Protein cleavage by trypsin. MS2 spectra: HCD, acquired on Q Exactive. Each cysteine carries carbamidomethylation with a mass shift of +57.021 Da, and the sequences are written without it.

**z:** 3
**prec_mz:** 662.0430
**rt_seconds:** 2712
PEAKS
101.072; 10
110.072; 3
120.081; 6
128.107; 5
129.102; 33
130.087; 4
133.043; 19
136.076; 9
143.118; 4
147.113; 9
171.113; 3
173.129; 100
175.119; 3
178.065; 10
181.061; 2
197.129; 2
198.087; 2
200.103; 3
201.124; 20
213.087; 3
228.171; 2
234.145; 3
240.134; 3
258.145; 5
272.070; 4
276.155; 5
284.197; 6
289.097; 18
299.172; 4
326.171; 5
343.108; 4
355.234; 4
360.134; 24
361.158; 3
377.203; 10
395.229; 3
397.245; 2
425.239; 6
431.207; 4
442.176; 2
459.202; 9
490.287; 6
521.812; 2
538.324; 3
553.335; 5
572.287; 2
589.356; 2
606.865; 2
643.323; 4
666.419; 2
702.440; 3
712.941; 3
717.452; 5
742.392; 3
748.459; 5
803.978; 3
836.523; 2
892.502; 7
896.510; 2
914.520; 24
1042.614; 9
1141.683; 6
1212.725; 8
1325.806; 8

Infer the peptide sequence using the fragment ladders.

The 3+ precursor at m/z 662.0430 corresponds to a neutral mass of 1983.107 Da.

y fragments, read from the C-terminus, starting with one water and one proton (19.018):
y1 147.113: +128.095 = K
y2 276.155: +129.042 = E
y3 377.203: +101.048 = T
y4 490.287: +113.084 = L/I
y5 589.356: +99.069 = V
y6 702.440: +113.084 = L/I
y8 914.520: +212.080 = a gap that fits D + P (order open)
y9 1042.614: +128.094 = K
y10 1141.683: +99.069 = V
y11 1212.725: +71.042 = A
y12 1325.806: +113.081 = L/I
Remaining mass between the last y ion and MH+: 658.31 = a stretch that the mass alone does not identify

From the N-terminus, the b series, with one proton (1.007) as its origin:
b2 201.124: +200.117 = a gap that fits L/I + S, or T + V (order open)
b3 361.158: +160.034 = C(+57.02)

Across the two ladders, b 361.158 to the complement of y 1325.806: 298.16 = a stretch that the mass alone does not identify

Combined: {200.117}C{298.16}LAVK{212.080}LVLTEK. These steps give only the mass of each gap. L stands for leucine or isoleucine, which have the same mass.

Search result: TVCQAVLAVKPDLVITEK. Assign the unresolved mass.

TV weighs 200.116, for the gap of 200.117.
QAV weighs 298.164, for the gap of 298.16.
PD weighs 212.080, for the gap of 212.080.
Its calculated mass is 1983.107 Da, and the precursor gives 1983.107.

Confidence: almost certain, 99%
Peak annotations:
immonium Q	101.072
y1-H2O	129.102
y1-NH3	130.087
immonium C(cam)	133.043
internal-AV-CO	143.118
y1	147.113
internal-AV	171.113
a2	173.129
internal-QA	200.103
b2	201.124
internal-PD	213.087
internal-VK	228.171
y2-H2O	258.145
y2	276.155
internal-AVL	284.197
internal-CQ	289.097
internal-QAV	299.172
internal-PDL	326.171
internal-AVLA	355.234
internal-CQA	360.134
b3	361.158
y3	377.203
internal-PDLV	425.239
internal-VCQA	459.202
y4	490.287
y9++	521.812
internal-PDLVI	538.324
y5	589.356
y11++	606.865
y6	702.440
y13++	712.941
y14++	748.459
y15-NH3++	803.978
y16++	892.502
y8-H2O	896.510
y8	914.520
y9	1042.614
y10	1141.683
y11	1212.725
y12	1325.806